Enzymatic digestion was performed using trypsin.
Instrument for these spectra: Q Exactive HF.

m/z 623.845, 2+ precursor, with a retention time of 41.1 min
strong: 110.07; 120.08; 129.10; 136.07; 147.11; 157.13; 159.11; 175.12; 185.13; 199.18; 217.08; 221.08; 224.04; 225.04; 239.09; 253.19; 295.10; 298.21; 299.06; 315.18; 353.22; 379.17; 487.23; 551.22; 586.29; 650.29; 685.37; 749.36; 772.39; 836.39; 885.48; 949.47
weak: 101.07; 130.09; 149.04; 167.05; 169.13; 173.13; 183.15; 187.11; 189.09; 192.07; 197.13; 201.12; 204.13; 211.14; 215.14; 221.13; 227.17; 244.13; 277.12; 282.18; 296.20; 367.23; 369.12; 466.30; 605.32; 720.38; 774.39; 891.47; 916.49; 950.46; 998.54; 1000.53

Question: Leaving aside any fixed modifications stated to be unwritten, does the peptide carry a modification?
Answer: Yes, it is modified: oxidation on M11.

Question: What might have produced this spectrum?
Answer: LAIISVVGDGM(ox)R (99%)

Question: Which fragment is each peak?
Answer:
157.13	a2
175.12	y1
185.13	b2
298.21	b3
315.18	y3-CH4SO
379.17	y3
487.23	y5-CH4SO
551.22	y5
586.29	y6-CH4SO
650.29	y6
749.36	y7
772.39	y8-CH4SO
836.39	y8
885.48	y9-CH4SO
949.47	y9

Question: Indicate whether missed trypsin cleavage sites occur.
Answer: None present.

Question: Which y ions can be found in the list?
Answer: y1, y3, y5, y6, y7, y8 and y9.

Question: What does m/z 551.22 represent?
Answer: It is y5 at m/z 551.22: the last 5 residues (GDGMR), charge 1+.

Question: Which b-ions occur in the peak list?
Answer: b2 and b3.